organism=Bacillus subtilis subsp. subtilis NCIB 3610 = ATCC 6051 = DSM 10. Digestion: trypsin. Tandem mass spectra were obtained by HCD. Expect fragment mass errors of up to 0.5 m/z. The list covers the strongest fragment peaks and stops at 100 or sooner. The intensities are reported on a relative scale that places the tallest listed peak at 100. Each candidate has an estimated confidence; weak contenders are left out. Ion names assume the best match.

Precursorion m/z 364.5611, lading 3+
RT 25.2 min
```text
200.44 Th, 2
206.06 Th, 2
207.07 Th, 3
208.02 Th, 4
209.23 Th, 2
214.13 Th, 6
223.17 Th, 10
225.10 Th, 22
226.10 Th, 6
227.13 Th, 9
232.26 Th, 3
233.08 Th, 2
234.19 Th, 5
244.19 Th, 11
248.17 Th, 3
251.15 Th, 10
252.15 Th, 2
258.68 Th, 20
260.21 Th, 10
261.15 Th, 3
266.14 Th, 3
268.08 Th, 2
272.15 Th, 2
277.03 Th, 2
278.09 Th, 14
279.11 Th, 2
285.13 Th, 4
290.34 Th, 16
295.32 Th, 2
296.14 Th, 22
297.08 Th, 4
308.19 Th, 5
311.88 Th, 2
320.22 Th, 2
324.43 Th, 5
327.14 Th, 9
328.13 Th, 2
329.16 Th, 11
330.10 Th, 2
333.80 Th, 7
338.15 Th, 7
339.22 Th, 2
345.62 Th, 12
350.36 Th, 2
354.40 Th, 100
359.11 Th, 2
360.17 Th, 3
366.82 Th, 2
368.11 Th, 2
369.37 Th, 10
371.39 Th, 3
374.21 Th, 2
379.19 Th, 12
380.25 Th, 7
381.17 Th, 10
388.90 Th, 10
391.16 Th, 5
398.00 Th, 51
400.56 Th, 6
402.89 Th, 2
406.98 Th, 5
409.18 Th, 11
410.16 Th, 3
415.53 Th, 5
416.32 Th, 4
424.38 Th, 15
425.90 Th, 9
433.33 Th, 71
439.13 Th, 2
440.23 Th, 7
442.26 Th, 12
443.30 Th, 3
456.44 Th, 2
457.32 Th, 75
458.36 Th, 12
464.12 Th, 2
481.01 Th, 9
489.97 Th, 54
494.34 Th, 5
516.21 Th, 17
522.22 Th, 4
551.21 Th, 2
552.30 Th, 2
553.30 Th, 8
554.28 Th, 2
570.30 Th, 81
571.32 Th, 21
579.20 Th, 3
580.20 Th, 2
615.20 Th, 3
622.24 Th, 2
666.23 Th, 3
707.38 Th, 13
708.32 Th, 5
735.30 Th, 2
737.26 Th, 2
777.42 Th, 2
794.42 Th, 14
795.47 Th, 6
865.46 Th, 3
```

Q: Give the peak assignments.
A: 244.19 y2 +PK; 457.32 y4 +GR; 570.30 y5 +L; 707.38 y6 +H; 354.40 y6^2+; 794.42 y7 +S; 398.00 y7^2+; 865.46 y8 +A; 433.33 y8^2+; 489.97 y9^2+ +L; 327.14 y9^3+; 227.13 b2 +LL; 522.22 b5 +ASH; 440.23 y4-NH3; 553.30 y5-NH3; 458.36 y4 iso1; 554.28 y5-NH3 iso1; 571.32 y5 iso1; 708.32 y6 iso1; 795.47 y7 iso1

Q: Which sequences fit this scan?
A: LLASHLGRPK [99%]